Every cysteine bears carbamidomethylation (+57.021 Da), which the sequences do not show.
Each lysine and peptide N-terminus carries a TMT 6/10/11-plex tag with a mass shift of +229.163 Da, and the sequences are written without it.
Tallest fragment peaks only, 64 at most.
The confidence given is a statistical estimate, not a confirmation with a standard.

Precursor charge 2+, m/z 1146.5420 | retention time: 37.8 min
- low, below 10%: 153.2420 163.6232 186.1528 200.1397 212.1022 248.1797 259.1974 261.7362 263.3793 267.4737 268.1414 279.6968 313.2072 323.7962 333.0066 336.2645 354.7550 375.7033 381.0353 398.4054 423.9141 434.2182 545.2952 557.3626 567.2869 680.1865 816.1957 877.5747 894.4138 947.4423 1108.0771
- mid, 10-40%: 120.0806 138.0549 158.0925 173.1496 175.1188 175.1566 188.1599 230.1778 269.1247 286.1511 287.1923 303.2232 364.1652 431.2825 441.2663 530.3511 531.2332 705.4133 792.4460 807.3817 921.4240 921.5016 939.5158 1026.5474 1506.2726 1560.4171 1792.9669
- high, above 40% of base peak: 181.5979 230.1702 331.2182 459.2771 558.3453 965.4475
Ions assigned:
m/z 120.08: Imm-F
m/z 158.09: y1-NH3
m/z 175.12: y1
m/z 230.17: intact tag
m/z 286.15: y2-NH3
m/z 303.22: a1
m/z 331.22: b1
m/z 431.28: a2
m/z 434.22: y3
m/z 441.27: b2-H2O
m/z 459.28: b2
m/z 530.35: a3
m/z 531.23: y4-NH3
m/z 558.35: b3
m/z 705.41: b4
m/z 792.45: b5
m/z 807.38: y7
m/z 894.41: y8
m/z 921.50: b6-H2O
m/z 939.52: b6
m/z 947.44: y9-H2O
m/z 965.45: y9
m/z 1026.55: b7
Candidates: {"TQVFSFSEGDASSATNMQR": "99%"}
Calculated monoisotopic mass: 2291.0691 Da | Precursor error: +0.1 ppm | Matched intensity: 57% | Bonds covered: 12 of 18 | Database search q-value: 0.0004 | Species: Rattus norvegicus | Residues whose order the peaks leave open: E8-D10, S13-N16, M17-Q18

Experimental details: Taxonomy: Rattus norvegicus. Recorded for this sample: material: whole brain. Digestion of the proteins employed trypsin. Fragmentation was carried out by HCD, with Orbitrap Fusion as the instrument.